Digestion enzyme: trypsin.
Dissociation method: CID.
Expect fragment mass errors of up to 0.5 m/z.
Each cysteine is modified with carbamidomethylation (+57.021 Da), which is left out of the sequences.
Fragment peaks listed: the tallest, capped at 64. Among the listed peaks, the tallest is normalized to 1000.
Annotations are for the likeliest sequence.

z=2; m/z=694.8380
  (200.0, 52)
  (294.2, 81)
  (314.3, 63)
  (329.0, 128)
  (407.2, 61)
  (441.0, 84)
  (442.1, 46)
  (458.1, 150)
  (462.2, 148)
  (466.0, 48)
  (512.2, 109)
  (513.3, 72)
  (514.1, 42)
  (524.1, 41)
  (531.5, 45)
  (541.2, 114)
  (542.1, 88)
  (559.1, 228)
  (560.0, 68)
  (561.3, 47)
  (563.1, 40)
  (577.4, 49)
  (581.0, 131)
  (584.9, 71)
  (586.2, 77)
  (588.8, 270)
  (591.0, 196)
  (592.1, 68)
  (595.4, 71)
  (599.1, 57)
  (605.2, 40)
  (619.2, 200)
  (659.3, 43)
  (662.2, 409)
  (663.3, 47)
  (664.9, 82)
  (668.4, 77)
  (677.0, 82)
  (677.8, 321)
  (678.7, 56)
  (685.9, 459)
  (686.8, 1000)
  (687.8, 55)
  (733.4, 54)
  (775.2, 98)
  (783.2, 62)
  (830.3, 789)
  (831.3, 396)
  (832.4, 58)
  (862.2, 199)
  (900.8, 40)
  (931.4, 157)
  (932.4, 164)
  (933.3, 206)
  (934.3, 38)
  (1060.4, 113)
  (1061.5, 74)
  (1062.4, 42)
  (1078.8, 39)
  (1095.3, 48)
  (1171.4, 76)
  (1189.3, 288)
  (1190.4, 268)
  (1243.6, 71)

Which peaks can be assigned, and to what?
{"y2 +FK": 294.2, "y3 +L": 407.2, "y5 +PD": 619.2, "y6 +N": 733.4, "y7 +P": 830.3, "y8 +T": 931.4, "y9 +E": 1060.4, "y10++ +E": 595.4, "y11++ +Q": 659.3, "b2 +AQ": 200.0, "b3 +E": 329.0, "b4 +E": 458.1, "b5 +T": 559.1, "b10": 1095.3, "y10-H2O": 1171.4, "b4-NH3": 441.0, "b5-H2O": 541.2, "precursor-H2O++": 685.9, "precursor-NH3++": 686.8, "b5 isotope": 560.0, "y7 isotope": 831.3, "y9 isotope": 1061.5}

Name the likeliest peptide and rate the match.
AQEETPNPDLFK
Match confidence: high

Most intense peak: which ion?
The ion precursor-NH3++ accounts for m/z 686.8: the whole peptide after loss of ammonia.

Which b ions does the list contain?
b2, b3, b4, b5 and b10.

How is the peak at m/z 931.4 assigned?
The signal at m/z 931.4 is annotated y8: the last 8 residues (TPNPDLFK), charge 1+.